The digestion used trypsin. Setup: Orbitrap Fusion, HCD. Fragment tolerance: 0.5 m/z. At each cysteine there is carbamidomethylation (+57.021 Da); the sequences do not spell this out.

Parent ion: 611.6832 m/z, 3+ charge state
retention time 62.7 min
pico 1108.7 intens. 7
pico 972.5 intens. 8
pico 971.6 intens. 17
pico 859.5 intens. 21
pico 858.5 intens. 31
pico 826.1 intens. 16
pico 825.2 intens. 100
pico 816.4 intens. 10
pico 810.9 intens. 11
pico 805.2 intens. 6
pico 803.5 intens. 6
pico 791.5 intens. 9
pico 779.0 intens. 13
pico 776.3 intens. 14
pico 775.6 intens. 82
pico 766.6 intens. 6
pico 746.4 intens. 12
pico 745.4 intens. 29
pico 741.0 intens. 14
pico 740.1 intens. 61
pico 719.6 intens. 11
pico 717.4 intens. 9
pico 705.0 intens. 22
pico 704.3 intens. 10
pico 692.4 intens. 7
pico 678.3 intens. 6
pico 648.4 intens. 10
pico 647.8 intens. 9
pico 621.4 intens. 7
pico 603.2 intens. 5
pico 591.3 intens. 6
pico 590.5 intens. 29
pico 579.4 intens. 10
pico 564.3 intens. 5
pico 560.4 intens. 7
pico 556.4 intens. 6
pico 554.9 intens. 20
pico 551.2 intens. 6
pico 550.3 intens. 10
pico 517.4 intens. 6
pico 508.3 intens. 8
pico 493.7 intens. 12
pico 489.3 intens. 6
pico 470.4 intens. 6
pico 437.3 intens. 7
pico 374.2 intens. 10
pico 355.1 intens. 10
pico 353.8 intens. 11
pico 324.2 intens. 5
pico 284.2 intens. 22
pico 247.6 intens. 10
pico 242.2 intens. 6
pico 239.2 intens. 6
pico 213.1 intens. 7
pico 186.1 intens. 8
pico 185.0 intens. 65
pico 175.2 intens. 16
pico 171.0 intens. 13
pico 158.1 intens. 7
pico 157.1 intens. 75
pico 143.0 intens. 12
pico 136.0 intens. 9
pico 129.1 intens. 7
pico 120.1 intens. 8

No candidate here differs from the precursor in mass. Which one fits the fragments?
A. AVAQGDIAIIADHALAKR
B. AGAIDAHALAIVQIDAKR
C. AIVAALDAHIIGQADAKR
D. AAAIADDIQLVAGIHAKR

Candidate C. Matches (b and y ions) = 6 for A, 6 for B, 18 for C and 6 for D.

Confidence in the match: 99%
Annotation:
  157.1 a2 or y1-18
  175.2 y1
  185.0 b2
  284.2 b3
  374.2 y3
  489.3 y4
  493.7 y14^3
  550.3 y16^3
  554.9 y10^2
  560.4 y5
  590.5 y11^2
  647.8 y12^2
  704.3 y13^2
  740.1 y14^2
  745.4 y7
  746.4 y7 isotope
  775.6 y15^2
  816.4 y16-17^2 or y16-18^2
  825.2 y16^2
  858.5 y8
  859.5 y8 isotope
  971.6 y9
  972.5 y9 isotope
  1108.7 y10